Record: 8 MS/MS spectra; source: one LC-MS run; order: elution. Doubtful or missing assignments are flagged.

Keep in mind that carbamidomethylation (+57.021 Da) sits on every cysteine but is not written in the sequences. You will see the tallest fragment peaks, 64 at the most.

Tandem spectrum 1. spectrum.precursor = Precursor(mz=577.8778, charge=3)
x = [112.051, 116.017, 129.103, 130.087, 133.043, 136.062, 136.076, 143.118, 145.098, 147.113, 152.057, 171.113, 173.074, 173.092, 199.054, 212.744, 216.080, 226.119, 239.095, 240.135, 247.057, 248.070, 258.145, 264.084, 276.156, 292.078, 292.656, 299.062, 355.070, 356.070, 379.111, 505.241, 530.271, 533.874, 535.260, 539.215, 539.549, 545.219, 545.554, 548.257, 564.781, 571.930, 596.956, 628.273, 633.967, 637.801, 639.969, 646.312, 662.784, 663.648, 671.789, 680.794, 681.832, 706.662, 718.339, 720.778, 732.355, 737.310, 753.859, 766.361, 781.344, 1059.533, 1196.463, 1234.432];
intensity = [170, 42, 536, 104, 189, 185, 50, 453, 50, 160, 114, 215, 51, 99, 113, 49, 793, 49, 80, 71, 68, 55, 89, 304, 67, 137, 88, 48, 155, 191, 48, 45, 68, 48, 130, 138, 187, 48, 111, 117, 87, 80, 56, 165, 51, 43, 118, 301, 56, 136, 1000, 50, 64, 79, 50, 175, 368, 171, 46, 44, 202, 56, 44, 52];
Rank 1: CMSCSSYRES(+79.97)QEK - 0.40; else CMSCS(+79.97)SYRESQEK - 0.35; else CMSCSS(+79.97)YRESQEK - 0.25
The site of the modification is ambiguous.
Annotated peaks (best match): 129.103 = y1-H2O; 130.087 = y1-NH3; 133.043 = a1; 136.076 = Imm-Y; 147.113 = y1; 258.145 = y2-H2O; 264.084 = a2; 276.156 = y2; 292.078 = b2; 379.111 = b3; 545.219 = precursor-H3PO4(3+); 548.257 = y9-H3PO4(2+); 628.273 = y10-H3PO4(2+); 671.789 = y11-H3PO4(2+); 720.778 = y11(2+); 737.310 = y12-H3PO4(2+)

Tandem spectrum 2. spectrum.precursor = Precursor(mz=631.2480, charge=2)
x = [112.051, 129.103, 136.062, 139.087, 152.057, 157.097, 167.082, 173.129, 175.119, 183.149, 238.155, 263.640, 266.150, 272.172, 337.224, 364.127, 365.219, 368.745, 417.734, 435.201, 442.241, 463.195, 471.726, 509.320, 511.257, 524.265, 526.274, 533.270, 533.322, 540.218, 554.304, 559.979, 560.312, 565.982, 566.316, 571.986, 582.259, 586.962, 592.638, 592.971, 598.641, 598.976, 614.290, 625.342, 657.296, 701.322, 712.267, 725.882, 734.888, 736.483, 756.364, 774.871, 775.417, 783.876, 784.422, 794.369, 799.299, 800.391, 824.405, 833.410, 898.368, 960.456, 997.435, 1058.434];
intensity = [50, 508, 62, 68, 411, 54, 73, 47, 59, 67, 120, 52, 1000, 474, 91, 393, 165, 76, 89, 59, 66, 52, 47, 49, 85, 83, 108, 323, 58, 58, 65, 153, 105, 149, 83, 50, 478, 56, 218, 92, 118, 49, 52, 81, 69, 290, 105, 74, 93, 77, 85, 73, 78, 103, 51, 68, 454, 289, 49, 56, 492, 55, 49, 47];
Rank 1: S(+79.97)PVVSGDTS(+79.97)PR - 0.90; else S(+79.97)PVVSGDT(+79.97)SPR - 0.05
The site of the modification is ambiguous.
Annotated peaks (best match): 167.082 = b2-H3PO4; 175.119 = y1; 266.150 = b3-H3PO4; 272.172 = y2; 364.127 = b3; 365.219 = b4-H3PO4; 435.201 = a4; 442.241 = y4-H3PO4; 463.195 = b4; 540.218 = y4; 582.259 = precursor-H3PO4(2+); 614.290 = y6-H3PO4; 701.322 = y7-H3PO4; 712.267 = y6; 799.299 = y7; 800.391 = y8-H3PO4; 898.368 = y8; 997.435 = y9

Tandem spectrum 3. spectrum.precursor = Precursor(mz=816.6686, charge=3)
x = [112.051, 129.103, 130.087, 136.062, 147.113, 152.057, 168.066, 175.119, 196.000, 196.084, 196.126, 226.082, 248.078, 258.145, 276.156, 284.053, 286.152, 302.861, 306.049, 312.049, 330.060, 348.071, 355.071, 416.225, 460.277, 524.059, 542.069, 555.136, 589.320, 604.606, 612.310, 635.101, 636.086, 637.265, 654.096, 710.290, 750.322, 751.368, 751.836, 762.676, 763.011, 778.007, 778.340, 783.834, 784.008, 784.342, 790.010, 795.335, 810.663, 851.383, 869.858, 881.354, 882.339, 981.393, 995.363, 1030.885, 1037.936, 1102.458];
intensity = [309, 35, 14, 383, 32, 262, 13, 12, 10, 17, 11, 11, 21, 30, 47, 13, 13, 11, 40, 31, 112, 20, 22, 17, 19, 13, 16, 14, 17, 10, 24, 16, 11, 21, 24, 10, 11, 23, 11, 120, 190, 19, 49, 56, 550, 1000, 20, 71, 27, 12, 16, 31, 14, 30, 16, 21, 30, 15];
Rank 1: RES(+79.97)VASGDDRAEEDM(+15.99)DEAIEK - 0.55; else RESVAS(+79.97)GDDRAEEDM(+15.99)DEAIEK - 0.35
The site of the modification is ambiguous.
Annotated peaks (best match): 129.103 = y1-H2O; 130.087 = y1-NH3; 147.113 = y1; 258.145 = y2-H2O; 276.156 = y2; 286.152 = b2; 460.277 = y4; 589.320 = y5; 612.310 = b6-H3PO4; 710.290 = b6; 750.322 = b14-H3PO4(2+); 751.836 = y13-CH4SO(2+); 783.834 = y13(2+); 784.008 = precursor-H3PO4(3+); 784.342 = precursor-H3PO4(3+) 13C; 795.335 = precursor-CH4SO(3+); 810.663 = precursor-H2O(3+); 851.383 = y7; 869.858 = y15(2+); 881.354 = b16-H3PO4(2+); 882.339 = b8; 981.393 = b18-H3PO4(2+); 1037.936 = b19-H3PO4(2+); 1102.458 = b20-H3PO4(2+)

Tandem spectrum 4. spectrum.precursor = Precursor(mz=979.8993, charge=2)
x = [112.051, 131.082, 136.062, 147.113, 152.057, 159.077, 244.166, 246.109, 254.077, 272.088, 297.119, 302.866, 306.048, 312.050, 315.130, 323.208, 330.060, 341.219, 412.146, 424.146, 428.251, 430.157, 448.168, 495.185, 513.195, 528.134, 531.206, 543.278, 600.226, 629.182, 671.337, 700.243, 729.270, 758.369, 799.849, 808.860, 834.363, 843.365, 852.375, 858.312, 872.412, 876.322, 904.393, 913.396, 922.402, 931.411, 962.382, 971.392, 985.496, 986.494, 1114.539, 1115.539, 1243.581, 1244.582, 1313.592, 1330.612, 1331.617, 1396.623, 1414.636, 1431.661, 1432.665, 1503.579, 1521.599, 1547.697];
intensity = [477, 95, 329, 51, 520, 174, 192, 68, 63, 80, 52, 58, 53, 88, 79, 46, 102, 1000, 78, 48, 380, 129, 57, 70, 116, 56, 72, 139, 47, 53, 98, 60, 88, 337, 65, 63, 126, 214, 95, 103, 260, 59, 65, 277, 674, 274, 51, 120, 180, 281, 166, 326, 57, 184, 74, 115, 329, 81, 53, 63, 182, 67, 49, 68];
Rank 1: SASS(+79.97)DTSEELNSQDSPPK - 0.90; else SAS(+79.97)SDTSEELNSQDSPPK - 0.10
The site of the modification is ambiguous.
Annotated peaks (best match): 131.082 = a2; 147.113 = y1; 159.077 = b2; 244.166 = y2; 246.109 = b3; 315.130 = b4-H3PO4; 323.208 = y3-H2O; 341.219 = y3; 428.251 = y4; 430.157 = b5-H3PO4; 528.134 = b5; 531.206 = b6-H3PO4; 543.278 = y5; 629.182 = b6; 671.337 = y6; 758.369 = y7; 872.412 = y8; 876.322 = b9-H3PO4; 971.392 = precursor-NH3(2+); 985.496 = y9; 1114.539 = y10; 1243.581 = y11; 1313.592 = y12-NH3; 1330.612 = y12; 1414.636 = y13-NH3; 1431.661 = y13

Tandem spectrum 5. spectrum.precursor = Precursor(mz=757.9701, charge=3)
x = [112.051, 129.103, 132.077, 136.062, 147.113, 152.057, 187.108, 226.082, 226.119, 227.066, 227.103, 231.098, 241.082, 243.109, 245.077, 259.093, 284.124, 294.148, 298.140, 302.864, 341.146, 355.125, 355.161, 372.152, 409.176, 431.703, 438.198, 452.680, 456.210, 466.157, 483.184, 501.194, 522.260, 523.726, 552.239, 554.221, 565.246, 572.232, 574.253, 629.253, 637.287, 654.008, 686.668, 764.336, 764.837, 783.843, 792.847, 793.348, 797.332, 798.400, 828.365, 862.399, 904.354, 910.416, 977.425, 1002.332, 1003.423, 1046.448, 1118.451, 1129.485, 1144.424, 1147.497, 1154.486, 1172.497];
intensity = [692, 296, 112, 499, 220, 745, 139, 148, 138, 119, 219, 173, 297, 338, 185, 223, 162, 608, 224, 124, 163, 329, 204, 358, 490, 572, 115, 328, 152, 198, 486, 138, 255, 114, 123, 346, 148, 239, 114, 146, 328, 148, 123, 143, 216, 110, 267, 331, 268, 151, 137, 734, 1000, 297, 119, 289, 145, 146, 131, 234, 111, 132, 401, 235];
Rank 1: EENQAGPEATTS(+79.97)DPQDLDM(+15.99)K - 0.99
Annotated peaks: 129.103 = y1-H2O; 147.113 = y1; 226.119 = int. AGP; 231.098 = a2; 241.082 = b2-H2O; 259.093 = b2; 284.124 = int. GPE; 294.148 = y2; 298.140 = int. PEA; 341.146 = int. DPQ; 355.125 = b3-H2O; 355.161 = int. AGPE; 372.152 = int. ENQ; 409.176 = y3; 431.703 = y7(2+); 483.184 = b4-H2O; 501.194 = b4; 522.260 = y4; 523.726 = y9-H3PO4(2+); 554.221 = b5-H2O; 572.232 = b5; 574.253 = y10-H3PO4(2+); 629.253 = b6; 637.287 = y5; 798.400 = y7-CH4SO; 862.399 = y7; 977.425 = y8; 1046.448 = y9-H3PO4; 1144.424 = y9; 1147.497 = y10-H3PO4

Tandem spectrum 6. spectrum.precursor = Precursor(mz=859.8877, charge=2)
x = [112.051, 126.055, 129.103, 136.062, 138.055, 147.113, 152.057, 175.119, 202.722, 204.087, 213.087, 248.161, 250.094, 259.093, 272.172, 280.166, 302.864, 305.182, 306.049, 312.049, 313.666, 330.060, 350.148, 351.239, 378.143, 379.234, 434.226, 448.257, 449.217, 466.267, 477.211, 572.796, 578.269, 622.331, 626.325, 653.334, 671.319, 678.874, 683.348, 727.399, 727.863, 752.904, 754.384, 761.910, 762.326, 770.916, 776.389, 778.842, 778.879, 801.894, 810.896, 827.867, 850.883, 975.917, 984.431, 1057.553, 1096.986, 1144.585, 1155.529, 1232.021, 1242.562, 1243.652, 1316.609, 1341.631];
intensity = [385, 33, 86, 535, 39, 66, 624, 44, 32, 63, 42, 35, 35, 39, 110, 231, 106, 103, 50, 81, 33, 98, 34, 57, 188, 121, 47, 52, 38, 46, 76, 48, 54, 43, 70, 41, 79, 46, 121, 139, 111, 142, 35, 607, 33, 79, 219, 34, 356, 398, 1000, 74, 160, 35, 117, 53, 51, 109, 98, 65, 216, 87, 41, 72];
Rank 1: S(+79.97)PLVSPSKS(+79.97)LEEGTK - 0.60; else S(+79.97)PLVSPS(+79.97)KSLEEGTK - 0.40
The site of the modification is ambiguous.
Annotated peaks (best match): 129.103 = y1-H2O; 147.113 = y1; 248.161 = y2; 259.093 = int. EE; 280.166 = b3-H3PO4; 305.182 = y3; 350.148 = a3; 378.143 = b3; 379.234 = b4-H3PO4; 434.226 = y4; 449.217 = a4; 466.267 = b5-H3PO4; 477.211 = b4; 572.796 = y11-H3PO4(2+); 578.269 = y10(2+); 622.331 = y12-H3PO4(2+); 671.319 = y12(2+); 678.874 = y13-H3PO4(2+); 727.399 = y14-H3PO4(2+); 727.863 = y13(2+); 776.389 = y14(2+); 810.896 = precursor-H3PO4(2+); 850.883 = precursor-H2O(2+); 1057.553 = y10-H3PO4; 1144.585 = y11-H3PO4; 1155.529 = y10; 1242.562 = y11; 1243.652 = y12-H3PO4; 1316.609 = b12-H3PO4; 1341.631 = y12

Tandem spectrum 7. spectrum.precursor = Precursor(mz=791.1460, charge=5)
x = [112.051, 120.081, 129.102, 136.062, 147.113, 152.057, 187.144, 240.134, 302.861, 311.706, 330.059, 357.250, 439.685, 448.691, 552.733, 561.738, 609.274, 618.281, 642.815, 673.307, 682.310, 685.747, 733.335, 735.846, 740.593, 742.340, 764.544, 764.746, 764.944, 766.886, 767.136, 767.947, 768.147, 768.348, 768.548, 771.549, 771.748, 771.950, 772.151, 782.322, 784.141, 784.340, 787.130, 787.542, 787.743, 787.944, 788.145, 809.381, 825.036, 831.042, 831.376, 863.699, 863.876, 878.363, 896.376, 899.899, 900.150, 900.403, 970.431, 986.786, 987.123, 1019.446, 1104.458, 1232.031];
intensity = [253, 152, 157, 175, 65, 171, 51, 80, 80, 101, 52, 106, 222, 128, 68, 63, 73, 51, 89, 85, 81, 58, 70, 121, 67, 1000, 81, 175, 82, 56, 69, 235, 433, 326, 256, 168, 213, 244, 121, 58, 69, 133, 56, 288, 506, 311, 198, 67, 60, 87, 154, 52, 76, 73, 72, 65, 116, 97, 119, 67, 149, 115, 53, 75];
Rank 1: EKEDAHADPEIQPMKEDDGTFGEYS(+79.97)DAEDHKPLK - 0.90
Annotated peaks: 120.081 = Imm-F; 129.102 = y1-H2O; 147.113 = y1; 240.134 = b2-H2O; 311.706 = y5(2+); 357.250 = y3; 439.685 = b8-H2O(2+); 448.691 = b8(2+); 552.733 = b10-H2O(2+); 561.738 = b10(2+); 609.274 = b11-H2O(2+); 618.281 = b11(2+); 642.815 = y11-H3PO4(2+); 673.307 = b12-H2O(2+); 682.310 = b12(2+); 735.846 = y13-H3PO4(2+); 771.549 = precursor-H3PO4(5+); 771.748 = precursor-H3PO4(5+) 13C; 771.950 = precursor-H3PO4(5+) 13C2; 772.151 = precursor-H3PO4(5+) 13C3; 787.542 = precursor-H2O(5+); 787.743 = precursor-NH3(5+); 787.944 = precursor-NH3(5+) 13C; 788.145 = precursor-NH3(5+) 13C2; 809.381 = y14-H3PO4(2+); 863.699 = y22(3+); 878.363 = b8-H2O; 896.376 = b8; 1019.446 = y26(3+); 1104.458 = b10-H2O

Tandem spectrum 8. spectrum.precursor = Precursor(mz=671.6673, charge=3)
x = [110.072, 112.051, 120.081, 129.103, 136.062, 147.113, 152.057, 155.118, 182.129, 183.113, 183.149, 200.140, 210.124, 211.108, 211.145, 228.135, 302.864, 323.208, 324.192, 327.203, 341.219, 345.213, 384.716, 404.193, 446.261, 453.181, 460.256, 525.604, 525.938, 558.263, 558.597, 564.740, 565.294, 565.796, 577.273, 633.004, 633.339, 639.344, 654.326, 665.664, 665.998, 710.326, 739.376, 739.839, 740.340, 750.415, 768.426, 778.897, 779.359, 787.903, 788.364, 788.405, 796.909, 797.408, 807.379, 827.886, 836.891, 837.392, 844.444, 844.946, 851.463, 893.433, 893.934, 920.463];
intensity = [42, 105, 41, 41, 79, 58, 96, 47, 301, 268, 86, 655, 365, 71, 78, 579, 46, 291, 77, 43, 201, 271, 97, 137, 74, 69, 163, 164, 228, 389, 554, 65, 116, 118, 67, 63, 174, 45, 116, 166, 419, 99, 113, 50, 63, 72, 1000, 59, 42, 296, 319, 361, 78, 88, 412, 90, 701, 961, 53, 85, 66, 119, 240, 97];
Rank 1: QVLPPGTSHFT(+79.97)PPQTPTK - 0.90; else QVLPPGTS(+79.97)HFTPPQTPTK - 0.05
The site of the modification is ambiguous.
Annotated peaks (best match): 110.072 = Imm-H; 120.081 = Imm-F; 129.103 = y1-H2O; 147.113 = y1; 183.149 = int. LP-CO; 200.140 = a2; 210.124 = b2-H2O; 211.108 = b2-NH3; 211.145 = int. LP; 228.135 = b2; 323.208 = b3-H2O; 324.192 = b3-NH3; 327.203 = y3-H2O; 341.219 = b3; 345.213 = y3; 384.716 = y7(2+); 446.261 = y4; 558.263 = y15(3+); 558.597 = y15(3+) 13C; 577.273 = int. PPGTSH; 665.664 = precursor-H2O(3+); 665.998 = precursor-NH3(3+); 739.376 = y14-H3PO4(2+); 739.839 = y13(2+); 740.340 = y13(2+) 13C; 750.415 = y7-H2O; 768.426 = y7; 779.359 = y14-H2O(2+); 787.903 = y15-H3PO4(2+); 788.364 = y14(2+); 788.405 = y15-H3PO4(2+) 13C; 827.886 = y15-H2O(2+); 836.891 = y15(2+); 837.392 = y15(2+) 13C; 844.444 = y16-H3PO4(2+); 844.946 = y16-H3PO4(2+) 13C; 851.463 = y8-H3PO4; 893.433 = y16(2+); 893.934 = y16(2+) 13C

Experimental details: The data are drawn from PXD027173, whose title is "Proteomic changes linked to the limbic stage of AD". Species: Homo sapiens. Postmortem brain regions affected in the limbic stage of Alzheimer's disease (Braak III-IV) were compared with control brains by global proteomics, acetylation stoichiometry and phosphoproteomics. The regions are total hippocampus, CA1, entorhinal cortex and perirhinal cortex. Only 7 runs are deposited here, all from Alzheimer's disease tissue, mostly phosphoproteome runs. Recorded for this sample: material: brain tissue, entorhinal cortex; clinical group: Alzheimer's disease (Braak stage III-IV); extract: Fe(III)-IMAC phosphopeptide enrichment. Protease: trypsin. Precursors were fragmented using HCD; instrument: Q Exactive HF.